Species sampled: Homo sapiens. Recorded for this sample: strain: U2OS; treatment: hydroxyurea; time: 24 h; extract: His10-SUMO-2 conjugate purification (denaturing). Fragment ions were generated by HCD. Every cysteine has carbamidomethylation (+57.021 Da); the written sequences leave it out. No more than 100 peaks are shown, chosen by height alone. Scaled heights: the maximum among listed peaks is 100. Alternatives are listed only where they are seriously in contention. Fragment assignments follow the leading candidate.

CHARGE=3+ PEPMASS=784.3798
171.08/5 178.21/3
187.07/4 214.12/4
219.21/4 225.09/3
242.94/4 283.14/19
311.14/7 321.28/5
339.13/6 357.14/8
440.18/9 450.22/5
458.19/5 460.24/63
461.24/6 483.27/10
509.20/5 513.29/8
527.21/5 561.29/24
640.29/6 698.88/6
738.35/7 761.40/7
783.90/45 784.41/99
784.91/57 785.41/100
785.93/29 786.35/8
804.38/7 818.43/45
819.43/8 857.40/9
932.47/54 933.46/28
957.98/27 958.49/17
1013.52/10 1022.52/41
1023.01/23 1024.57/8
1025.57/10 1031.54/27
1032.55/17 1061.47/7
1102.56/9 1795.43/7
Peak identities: 460.24 y4 | 932.47 y9 | 818.43 y8 | 933.46 y9 M+1 | 1031.54 y10 | 561.29 y5 | 1013.52 y10-H2O | 857.40 b9-H2O | 1102.56 y11 | 819.43 y8 M+1 | 786.35 b8-H2O | 357.14 b4-H2O | 1061.47 b11 | 804.38 b8 | 761.40 y7 | 461.24 y4 M+1 | 458.19 b5-H2O | 214.12 int. VN | 187.07 int. AD
First choice: ETGSTSIQAADSTAVNGSITPTDK (probable, 90%)
PTMs: none; Formula: C95H159N27O42; Mass error: +1.7 ppm; Share of listed intensity explained: 36%; Bond coverage: 9 of 23; From protein: Cytokine-like nuclear factor N-PAC (GLYR1, Q49A26); Location: 245-268; Taxon: Homo sapiens; Precursor neutral mass: 2350.118 Da; Order not shown by the fragments: E1-Q8, A9-D11, S12-T13, S18-I19, P21-K24